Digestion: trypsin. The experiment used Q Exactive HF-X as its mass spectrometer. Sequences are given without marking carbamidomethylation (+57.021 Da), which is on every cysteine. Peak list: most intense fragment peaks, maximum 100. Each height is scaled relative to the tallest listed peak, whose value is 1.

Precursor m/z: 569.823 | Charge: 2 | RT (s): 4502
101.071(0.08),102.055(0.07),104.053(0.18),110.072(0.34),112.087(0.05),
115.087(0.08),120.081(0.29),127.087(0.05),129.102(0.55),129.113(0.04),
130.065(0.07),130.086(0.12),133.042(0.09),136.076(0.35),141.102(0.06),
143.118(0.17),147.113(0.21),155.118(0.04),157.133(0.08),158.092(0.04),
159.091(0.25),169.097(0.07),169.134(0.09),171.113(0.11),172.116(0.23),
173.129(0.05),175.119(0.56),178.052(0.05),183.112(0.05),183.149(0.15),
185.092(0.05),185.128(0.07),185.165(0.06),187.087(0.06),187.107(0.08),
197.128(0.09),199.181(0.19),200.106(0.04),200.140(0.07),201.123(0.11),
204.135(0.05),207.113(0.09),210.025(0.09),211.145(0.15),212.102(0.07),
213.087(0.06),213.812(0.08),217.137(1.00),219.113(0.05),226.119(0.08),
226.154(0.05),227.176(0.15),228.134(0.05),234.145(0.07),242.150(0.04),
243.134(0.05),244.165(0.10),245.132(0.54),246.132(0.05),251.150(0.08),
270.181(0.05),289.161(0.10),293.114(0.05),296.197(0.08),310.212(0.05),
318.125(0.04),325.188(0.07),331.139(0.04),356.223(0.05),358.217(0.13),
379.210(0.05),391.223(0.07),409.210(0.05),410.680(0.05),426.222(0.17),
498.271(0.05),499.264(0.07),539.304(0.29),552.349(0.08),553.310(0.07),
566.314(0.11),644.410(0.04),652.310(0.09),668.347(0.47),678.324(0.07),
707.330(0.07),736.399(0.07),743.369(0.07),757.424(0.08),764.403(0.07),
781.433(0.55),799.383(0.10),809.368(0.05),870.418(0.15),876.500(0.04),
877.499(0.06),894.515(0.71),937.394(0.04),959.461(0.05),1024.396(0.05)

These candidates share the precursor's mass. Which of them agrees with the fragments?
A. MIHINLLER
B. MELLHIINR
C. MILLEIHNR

Candidate C.

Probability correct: 0.99
Annotation: immonium E 102.055, immonium M 104.053, immonium H 110.072, immonium R-17 112.087, immonium R 129.113, y(1)-17 158.092, y(1) 175.119, internal IL-28 199.181, a(2) 217.137, internal IL 227.176, internal LE 243.134, b(2) 245.132, internal IH 251.150, y(2) 289.161, b(3) 358.217, y(6)^2 391.223, y(3) 426.222, y(4) 539.304, y(5) 668.347, y(6)-17 764.403, y(6) 781.433, y(7)-18 876.500, y(7)-17 877.499, y(7) 894.515